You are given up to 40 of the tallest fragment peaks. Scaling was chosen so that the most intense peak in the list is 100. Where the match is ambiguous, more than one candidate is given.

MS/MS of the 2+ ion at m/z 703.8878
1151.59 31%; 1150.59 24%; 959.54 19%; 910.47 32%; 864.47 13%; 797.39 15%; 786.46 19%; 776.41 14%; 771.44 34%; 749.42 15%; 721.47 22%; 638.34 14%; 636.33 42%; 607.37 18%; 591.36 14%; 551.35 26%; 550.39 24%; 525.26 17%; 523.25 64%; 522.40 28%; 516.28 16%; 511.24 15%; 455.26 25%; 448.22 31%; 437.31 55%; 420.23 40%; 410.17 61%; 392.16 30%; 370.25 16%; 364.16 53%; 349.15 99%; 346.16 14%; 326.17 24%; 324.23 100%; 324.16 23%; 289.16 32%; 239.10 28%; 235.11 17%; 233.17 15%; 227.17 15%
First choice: SFNVPLLLLGGGGY (0.99)
PTMs: none
Error: +0.4 ppm
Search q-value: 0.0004
Peak identities:
- y2 +GY, 239.10
- y5 +GGG, 410.17
- y6 +L, 523.25
- y7 +L, 636.33
- y8 +L, 749.42
- y10 +PL, 959.54
- b2 +SF, 235.11
- b3 +N, 349.15
- b4 +V, 448.22
- b7 +PLL, 771.44
- PLL internal, 324.23
- PLLL internal, 437.31
- PLLLL internal, 550.39

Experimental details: Organism: Arabidopsis thaliana. The protease used was trypsin. Note that the instrument was maXis.